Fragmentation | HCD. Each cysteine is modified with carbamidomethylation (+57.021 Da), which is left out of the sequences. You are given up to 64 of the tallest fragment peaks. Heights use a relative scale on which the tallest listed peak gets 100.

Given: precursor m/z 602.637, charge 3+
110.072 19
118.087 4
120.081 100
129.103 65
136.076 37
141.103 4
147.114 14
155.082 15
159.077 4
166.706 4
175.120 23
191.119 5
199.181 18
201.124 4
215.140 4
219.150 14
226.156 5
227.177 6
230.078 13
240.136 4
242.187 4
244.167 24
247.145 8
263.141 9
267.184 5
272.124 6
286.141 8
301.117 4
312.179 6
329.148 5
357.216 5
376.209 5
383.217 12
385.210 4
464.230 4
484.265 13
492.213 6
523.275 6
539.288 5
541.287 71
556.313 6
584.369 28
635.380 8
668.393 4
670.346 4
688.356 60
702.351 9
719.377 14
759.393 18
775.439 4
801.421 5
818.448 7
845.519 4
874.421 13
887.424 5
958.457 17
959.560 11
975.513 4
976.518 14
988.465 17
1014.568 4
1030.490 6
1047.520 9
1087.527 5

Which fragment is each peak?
[(175.120, "y1"), (312.179, "y2"), (383.217, "y3"), (484.265, "y4"), (541.287, "y5"), (688.356, "y6"), (759.393, "y7"), (874.421, "y8"), (988.465, "y9"), (1087.527, "y10"), (556.313, "b5"), (719.377, "b6"), (818.448, "b7"), (1047.520, "b9"), (523.275, "y5-18"), (670.346, "y6-18"), (267.184, "b2-18"), (539.288, "b5-17"), (702.351, "b6-17"), (801.421, "b7-17"), (1030.490, "b9-17"), (159.077, "int(GT)"), (230.078, "int(ND)"), (263.141, "int(VY)"), (272.124, "int(GDV)"), (286.141, "int(LGD)"), (301.117, "int(NDA)"), (329.148, "int(VND)"), (385.210, "int(LGDV)"), (492.213, "int(YVND)"), (110.072, "imm. H"), (120.081, "imm. F"), (136.076, "imm. Y")]

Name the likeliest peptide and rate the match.
1. [Carbamyl]-KLGDVYVNDAFGTAHR (99%)

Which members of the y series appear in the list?
y1, y2, y3, y4, y5, y6, y7, y8, y9 and y10.

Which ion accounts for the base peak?
The signal at m/z 120.081 is annotated imm. F: the immonium ion of phenylalanine.

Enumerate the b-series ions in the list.
b5, b6, b7 and b9.